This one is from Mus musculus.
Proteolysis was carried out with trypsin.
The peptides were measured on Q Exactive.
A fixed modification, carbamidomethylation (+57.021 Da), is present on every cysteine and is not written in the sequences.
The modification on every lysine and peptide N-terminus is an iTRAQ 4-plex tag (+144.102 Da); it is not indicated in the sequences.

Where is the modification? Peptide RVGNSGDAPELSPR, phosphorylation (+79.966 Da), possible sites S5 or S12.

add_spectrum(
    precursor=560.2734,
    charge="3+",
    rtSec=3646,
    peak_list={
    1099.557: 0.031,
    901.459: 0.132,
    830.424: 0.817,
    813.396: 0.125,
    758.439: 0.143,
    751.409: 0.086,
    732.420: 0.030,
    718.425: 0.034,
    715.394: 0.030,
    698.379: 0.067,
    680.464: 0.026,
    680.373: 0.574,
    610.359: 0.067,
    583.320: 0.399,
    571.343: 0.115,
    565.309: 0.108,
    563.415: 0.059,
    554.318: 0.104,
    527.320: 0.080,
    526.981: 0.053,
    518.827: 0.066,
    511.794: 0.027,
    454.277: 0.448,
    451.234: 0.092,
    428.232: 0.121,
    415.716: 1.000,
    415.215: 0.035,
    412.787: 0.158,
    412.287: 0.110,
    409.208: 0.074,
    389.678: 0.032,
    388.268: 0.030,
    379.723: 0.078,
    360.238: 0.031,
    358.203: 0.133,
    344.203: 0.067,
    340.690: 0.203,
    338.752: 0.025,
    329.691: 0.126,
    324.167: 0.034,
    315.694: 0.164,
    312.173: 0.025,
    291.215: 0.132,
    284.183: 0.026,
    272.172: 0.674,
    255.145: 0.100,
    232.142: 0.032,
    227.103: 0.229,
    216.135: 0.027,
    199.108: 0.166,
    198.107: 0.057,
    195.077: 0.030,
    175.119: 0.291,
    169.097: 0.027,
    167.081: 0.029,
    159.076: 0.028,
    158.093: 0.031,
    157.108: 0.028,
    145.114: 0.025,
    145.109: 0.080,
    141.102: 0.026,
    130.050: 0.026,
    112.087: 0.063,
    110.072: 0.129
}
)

The signal assigned to b_6++ at 358.203, b_7++ at 415.716 and b_7+ at 830.424 is compatible with S12 and not with S5. Site assignment: S12 (RVGNSGDAPELS[+79.9663]PR).

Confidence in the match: confident, 99%
Peak identities:
y_1+ 175.119
y_2+ 272.172
y_6++ 389.678
b_4+ 571.343
b_5++ 329.691
b_6+ 715.394
b_6++ 358.203
b_7+ 830.424
b_7++ 415.716
b_8+ 901.459
b_8++ 451.234
y_1-H2O+ 157.108
y_1-NH3+ 158.093
y_2-NH3+ 255.145
y_4-H3PO4+ 454.277
y_5-H3PO4+ 583.320
y_6-H3PO4+ 680.373
y_6-H3PO4++ 340.690
y_7-H3PO4+ 751.409
b_4-NH3+ 554.318
b_7-NH3+ 813.396
int AP-CO 141.102
int AP 169.097
int PE-CO 199.108
int PE 227.103
R-NH3 immonium 112.087
whole tag 145.109